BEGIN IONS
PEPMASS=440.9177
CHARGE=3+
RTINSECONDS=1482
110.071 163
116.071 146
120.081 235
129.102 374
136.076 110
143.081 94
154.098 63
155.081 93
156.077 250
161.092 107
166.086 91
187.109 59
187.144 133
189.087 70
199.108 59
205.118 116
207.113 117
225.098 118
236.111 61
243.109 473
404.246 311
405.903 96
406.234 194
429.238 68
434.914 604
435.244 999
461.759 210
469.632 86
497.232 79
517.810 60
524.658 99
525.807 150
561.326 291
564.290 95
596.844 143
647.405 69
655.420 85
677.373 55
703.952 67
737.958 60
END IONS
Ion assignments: 136.076 -> imm. Y, 143.081 -> int(AA), 404.246 -> y6^2, 434.914 -> prec-H2O^3, 435.244 -> prec-NH3^3, 461.759 -> y7^2, 497.232 -> b5-NH3, 525.807 -> y8^2, 561.326 -> y9^2, 564.290 -> y4-NH3, 596.844 -> y10^2, 677.373 -> y5-NH3
Sequence: QAAKDLLYRRS - 99%
Modifications: none; Explained intensity: 47%; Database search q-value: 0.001; From protein: Sorting nexin-6 (SNX6, Q9UNH7); Location: 304-314; Protein's organism: Homo sapiens; Observed mass: 1319.731 Da; Order not shown by the fragments: L6-S11

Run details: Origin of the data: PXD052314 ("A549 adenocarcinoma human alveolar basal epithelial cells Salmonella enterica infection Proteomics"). The study covers Escherichia coli and Homo sapiens. A549 cells infected with Salmonella enterica; MAPP proteasome-peptide isolation, proteasome pull-down and whole-cell extract; trypsin digestion for shotgun; label-free LC-MS/MS on Orbitrap Exploris 480. A protease was not used on the sample before the peptides were measured. Setup: Orbitrap Exploris 480, HCD.